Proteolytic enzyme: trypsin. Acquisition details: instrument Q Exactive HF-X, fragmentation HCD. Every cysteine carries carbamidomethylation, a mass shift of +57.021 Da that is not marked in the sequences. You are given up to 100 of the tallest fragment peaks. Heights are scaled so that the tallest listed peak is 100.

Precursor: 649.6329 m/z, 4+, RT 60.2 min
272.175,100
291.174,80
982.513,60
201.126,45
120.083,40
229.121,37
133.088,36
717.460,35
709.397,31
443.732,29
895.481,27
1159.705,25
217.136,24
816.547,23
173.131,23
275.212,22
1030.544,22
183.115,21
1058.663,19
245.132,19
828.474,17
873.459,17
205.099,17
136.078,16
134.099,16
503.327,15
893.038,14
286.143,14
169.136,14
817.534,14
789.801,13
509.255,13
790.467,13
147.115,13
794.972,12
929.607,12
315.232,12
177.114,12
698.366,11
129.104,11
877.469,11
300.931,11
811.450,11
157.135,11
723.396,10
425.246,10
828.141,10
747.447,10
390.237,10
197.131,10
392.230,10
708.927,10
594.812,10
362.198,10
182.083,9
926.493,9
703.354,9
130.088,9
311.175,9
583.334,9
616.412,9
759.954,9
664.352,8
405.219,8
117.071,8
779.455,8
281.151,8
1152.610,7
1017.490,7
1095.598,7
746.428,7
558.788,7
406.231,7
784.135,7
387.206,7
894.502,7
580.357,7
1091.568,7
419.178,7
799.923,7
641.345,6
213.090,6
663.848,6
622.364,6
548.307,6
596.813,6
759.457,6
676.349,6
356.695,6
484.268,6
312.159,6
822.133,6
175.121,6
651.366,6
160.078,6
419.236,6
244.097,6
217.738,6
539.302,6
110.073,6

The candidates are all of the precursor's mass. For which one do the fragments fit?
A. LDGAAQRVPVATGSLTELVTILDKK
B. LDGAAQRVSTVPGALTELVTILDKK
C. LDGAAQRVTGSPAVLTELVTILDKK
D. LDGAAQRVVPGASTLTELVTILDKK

A.

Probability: 99%
Annotated peaks:
147.115: y1
275.212: y2
390.237: y3
503.327: y4
616.412: y5
717.460: y6
929.607: y8
1058.663: y9
1159.705: y10
580.357: y10^2
708.927: y13^2
759.457: y14^2
794.972: y15^2
893.038: y17^2
789.801: y23^3
828.141: y24^3
229.121: b2
286.143: b3
356.695: b7^2
811.450: b8
406.231: b8^2
129.104: y1-18
130.088: y1-17
201.126: a2
244.097: int. DGA
759.954: y14^2+i
828.474: y24^3+i